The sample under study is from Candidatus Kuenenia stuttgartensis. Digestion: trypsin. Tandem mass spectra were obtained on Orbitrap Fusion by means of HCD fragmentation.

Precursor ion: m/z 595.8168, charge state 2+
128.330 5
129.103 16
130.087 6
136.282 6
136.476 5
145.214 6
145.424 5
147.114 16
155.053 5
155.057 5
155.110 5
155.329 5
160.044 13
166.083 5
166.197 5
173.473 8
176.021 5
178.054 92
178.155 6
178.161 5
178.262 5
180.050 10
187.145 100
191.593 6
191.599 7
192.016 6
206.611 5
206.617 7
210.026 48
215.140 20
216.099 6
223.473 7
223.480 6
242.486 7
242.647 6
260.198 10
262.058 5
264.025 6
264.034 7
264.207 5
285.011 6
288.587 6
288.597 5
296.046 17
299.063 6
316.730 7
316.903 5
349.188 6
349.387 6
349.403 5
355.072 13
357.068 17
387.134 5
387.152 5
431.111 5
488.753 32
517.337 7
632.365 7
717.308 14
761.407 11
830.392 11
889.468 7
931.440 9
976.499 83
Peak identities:
| m/z | ion |
|---|---|
| 147.11 | y1+ |
| 260.20 | y2+ |
| 517.34 | y4+ |
| 632.37 | y5+ |
| 761.41 | y6+ |
| 889.47 | y7+ |
| 976.50 | y8+ |
| 488.75 | y8++ |
| 215.14 | b2+ |
| 931.44 | b8+ |
| 129.10 | y1-H2O+ |
| 130.09 | y1-NH3+ |
| 187.15 | a2+ |
Likeliest peptide: TISQEDKEIK
How sure: almost certain
Mods: none; Calculated mass: 1189.6190 Da; Precursor mass error: +0.0 ppm; Share of listed intensity explained: 41%; Bond coverage: 7 of 9; Protein match: Translation initiation factor IF-2 (infB, Q1Q1G5); Protein positions: 83-92; Measured neutral mass: 1189.619 Da; Order not shown by the fragments: T1-I2, K7-E8